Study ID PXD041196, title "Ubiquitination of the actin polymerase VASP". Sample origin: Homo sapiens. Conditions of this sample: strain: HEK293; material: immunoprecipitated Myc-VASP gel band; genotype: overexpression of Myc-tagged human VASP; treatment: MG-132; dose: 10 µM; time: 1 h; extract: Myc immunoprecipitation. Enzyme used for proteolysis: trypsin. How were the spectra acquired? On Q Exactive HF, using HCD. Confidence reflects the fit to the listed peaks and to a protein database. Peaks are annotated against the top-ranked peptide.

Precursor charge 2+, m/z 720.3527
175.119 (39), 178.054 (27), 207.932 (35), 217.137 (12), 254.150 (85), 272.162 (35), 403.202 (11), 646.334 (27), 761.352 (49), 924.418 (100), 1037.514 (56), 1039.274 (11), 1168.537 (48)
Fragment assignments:
y1 +R 175.119
y5 646.334
y6 +D 761.352
y7 +Y 924.418
y8 +L 1037.514
y9 +M 1168.537
b3 +ATV 272.162
b4 +M 403.202
b3-H2O 254.150
Peptide call: ATVMLYDDGNK[+57.0215]R, 0.45 or ATVMLYDD[+57.0215]GNKR, 0.30 or anything else, 0.25